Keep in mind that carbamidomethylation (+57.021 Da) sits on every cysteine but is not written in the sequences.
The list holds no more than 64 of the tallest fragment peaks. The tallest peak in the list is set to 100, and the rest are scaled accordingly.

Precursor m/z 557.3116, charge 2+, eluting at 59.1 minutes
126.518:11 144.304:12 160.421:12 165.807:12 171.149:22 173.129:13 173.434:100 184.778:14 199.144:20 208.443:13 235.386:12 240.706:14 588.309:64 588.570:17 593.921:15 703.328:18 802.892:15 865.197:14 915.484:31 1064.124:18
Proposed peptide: VVIVDPETNK
Confidence: 90%
PTMs: none | Matched intensity: 35% | Backbone bonds with an ion: 3 of 9 | Organism: Mus musculus | Precursor neutral mass: 1112.609 Da
Peak identities:
a2	171.149
b2	199.144
y5	588.309
y6	703.328
y8	915.484

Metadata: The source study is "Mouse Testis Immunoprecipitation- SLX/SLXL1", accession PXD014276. organism=Mus musculus. Sample conditions: material: testis lysate; treatment: SLX/SLXL1 antibody immunoprecipitation. Protein cleavage by trypsin. Acquired with HCD fragmentation.